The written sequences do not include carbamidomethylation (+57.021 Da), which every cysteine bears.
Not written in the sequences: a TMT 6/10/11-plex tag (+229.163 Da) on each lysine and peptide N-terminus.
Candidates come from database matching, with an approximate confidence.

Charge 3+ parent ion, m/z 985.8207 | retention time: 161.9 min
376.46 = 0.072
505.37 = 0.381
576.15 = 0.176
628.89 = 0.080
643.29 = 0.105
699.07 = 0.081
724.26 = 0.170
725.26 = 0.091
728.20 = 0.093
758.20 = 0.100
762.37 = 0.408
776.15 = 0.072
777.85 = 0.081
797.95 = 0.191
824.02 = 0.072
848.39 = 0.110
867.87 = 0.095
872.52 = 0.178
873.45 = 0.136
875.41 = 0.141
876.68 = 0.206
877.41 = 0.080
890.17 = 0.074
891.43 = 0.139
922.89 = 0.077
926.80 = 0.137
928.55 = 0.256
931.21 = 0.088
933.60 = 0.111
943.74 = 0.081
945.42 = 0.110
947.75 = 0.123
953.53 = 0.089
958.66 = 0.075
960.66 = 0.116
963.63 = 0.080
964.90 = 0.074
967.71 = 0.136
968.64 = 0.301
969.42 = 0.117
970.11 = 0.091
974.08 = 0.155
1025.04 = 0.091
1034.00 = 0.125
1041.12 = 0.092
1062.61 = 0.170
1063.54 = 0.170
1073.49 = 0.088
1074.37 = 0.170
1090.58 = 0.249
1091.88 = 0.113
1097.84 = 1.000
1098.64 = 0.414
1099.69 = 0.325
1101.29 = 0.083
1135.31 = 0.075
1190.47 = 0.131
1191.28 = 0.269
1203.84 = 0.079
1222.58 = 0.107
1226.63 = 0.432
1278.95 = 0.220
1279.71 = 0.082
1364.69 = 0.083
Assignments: y6 at 762.37, y7 +I at 875.41, y9 +SQ at 1090.58, y10 +L at 1203.84, y17++ at 947.75, b6 at 963.63, b7 +V at 1062.61, b8 +C at 1222.58, b12++ at 797.95, b15++ +SAL at 933.60, b17++ +SQ at 1041.12, b18++ +I at 1097.84, b2 or y4 at 505.37, y16++ or b14-H2O++ at 867.87
Proposed peptide: FQQCGLVCGPAFSALSQIWASQDR (90%)
Precursor mass error: +1.1 ppm; Source protein: Narbonolide/10-deoxymethynolide synthase PikA1 (PAPYR_8948, A0ABQ8U9J5); Position in protein: 8987-9010; Observed mass: 2954.440 Da

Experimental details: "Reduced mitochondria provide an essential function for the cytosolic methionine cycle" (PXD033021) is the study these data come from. Organism(s): Paratrimastix pyriformis. Enzyme used for proteolysis: trypsin. These are CID spectra acquired on Orbitrap Fusion. Fragments were measured at unit resolution, so match them within 0.5 m/z.